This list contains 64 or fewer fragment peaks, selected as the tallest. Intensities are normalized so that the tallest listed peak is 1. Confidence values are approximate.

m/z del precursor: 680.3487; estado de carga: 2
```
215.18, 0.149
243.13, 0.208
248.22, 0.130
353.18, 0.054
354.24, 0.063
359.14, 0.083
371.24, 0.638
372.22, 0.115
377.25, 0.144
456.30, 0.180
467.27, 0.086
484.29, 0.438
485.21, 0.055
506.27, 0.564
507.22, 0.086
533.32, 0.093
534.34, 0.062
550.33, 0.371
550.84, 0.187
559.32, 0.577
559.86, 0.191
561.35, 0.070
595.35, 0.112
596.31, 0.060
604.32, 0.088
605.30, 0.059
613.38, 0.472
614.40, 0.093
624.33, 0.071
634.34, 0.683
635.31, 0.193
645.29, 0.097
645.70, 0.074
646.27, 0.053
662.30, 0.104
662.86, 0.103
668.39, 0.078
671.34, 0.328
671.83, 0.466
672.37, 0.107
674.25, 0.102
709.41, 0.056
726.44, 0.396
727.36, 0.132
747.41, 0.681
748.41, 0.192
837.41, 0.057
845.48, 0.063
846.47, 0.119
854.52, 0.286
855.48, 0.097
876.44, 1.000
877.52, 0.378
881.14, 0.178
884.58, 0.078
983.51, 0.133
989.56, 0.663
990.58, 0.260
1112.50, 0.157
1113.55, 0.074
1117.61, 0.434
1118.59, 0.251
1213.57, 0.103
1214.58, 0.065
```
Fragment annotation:
a2	215.18
b2	243.13
y2	248.22
b3-H2O	353.18
b3-NH3	354.24
y3-H2O	359.14
b3	371.24
b3 iso1	372.22
y3	377.25
a4	456.30
b4-NH3	467.27
b4	484.29
b4 iso1	485.21
y4	506.27
y4 iso1	507.22
y9++	559.32
b5-H2O	595.35
b5	613.38
b5 iso1	614.40
y5	634.34
y5 iso1	635.31
parent-H2O++	671.83
b6-NH3	709.41
b6	726.44
b6 iso1	727.36
y6	747.41
y6 iso1	748.41
b7-NH3	837.41
b7	854.52
b7 iso1	855.48
y7	876.44
y7 iso1	877.52
b8	983.51
y8	989.56
y8 iso1	990.58
b9	1112.50
b9 iso1	1113.55
y9	1117.61
y9 iso1	1118.59
b10	1213.57
b10 iso1	1214.58
Peptide: LEQIELQEETK
Assignment confidence: 99%
Elemental formula: C58H98N14O23
Error: -7.4 ppm
Explained intensity: 80%
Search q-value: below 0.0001
Taxon: Prymnesium parvum
Order not fixed by the main ion series: L1-E2

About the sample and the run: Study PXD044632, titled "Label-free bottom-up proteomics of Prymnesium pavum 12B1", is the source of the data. Material from Prymnesium parvum was analysed. Peptides were generated by digestion with trypsin. Spectra were recorded on Orbitrap Fusion using CID fragmentation. Fragment tolerance: 0.5 m/z.